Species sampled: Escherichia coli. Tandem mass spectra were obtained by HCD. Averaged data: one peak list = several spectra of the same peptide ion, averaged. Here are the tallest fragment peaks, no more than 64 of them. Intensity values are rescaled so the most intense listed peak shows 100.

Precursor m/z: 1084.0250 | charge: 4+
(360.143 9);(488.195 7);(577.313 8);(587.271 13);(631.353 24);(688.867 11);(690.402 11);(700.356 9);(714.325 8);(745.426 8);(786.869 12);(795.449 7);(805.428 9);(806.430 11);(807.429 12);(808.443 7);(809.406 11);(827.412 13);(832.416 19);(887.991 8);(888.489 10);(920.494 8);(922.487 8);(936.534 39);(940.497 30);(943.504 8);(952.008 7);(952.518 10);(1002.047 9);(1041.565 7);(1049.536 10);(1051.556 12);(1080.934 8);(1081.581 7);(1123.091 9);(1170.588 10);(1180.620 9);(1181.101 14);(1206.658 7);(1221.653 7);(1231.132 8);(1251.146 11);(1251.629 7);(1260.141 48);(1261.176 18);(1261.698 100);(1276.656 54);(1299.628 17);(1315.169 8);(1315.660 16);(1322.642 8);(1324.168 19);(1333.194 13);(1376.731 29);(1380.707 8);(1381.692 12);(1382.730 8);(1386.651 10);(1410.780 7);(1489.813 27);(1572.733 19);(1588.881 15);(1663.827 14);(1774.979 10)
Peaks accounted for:
360.143	int(TEE)
577.313	int(PQHTI)
631.353	y11^2
688.867	y12^2
690.402	int(PQHTII)
714.325	b6
786.869	b14^2
809.406	b7-18
827.412	b7
887.991	y15^2
888.489	y15^2+i
922.487	b8-18
936.534	y8
940.497	b8
943.504	y16-18^2
952.518	y16^2
1002.047	y17^2
1051.556	y9
1170.588	b10
1181.101	y20^2
1251.146	y22-18^2
1251.629	y22-17^2
1260.141	y22^2
1261.698	y11
1299.628	b11
1315.660	y23-18^2
1376.731	y12
1386.651	b12
1489.813	y13
1572.733	b14
1588.881	y14
1774.979	y15
Putative IDs: {"SYPQHTIITEESGELEGTDQDVQ(+0.98)WVIDPLDGTTNFIKR": "80%", "SYPQHTIITEESGELEGTDQ(+0.98)DVQWVIDPLDGTTNFIKR": "20%"}
Same sequence; the site is what is uncertain.
Species: Escherichia coli